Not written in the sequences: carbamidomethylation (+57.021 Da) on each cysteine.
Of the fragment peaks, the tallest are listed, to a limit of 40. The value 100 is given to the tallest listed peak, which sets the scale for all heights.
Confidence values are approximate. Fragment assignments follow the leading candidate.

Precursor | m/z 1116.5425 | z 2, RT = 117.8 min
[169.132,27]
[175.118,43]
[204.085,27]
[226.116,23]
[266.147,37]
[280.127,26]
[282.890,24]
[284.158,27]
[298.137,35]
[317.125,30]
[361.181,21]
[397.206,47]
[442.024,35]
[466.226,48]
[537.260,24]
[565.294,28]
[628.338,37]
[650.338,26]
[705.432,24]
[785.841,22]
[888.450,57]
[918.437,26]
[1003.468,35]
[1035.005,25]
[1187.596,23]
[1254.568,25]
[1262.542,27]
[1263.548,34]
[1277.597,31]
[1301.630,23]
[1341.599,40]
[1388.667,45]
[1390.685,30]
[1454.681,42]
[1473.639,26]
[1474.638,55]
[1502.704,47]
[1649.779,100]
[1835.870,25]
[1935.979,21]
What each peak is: 175.118 is y1 | 266.147 is internal SPV-H2O | 280.127 is b3-H2O | 284.158 is internal SPV | 298.137 is b3 | 397.206 is b4 | 466.226 is b5-H2O | 537.260 is y5 | 565.294 is b6-H2O | 650.338 is y6 | 888.450 is y8 | 918.437 is y17²⁺ | 1003.468 is y9 | 1187.596 is y11 | 1301.630 is y12 | 1388.667 is y13 | 1502.704 is y14 | 1649.779 is y15 | 1835.870 is y17
Peptide call: [Acetyl]-ASPVSVFNSNALDTHISSTSR - fairly high
Mods: acetylation on the N-terminus
Molecular formula: C94H150N28O35
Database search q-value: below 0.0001
Stretches of unproven order: A1-P3, S5-V6, A11-L12, T14-H15, S17-S20

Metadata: The origin of the sample is Sparus aurata. Recorded for this sample: material: skin mucus; treatment: hypoxia. Protein digestion was performed with trypsin. Measured on Q Exactive.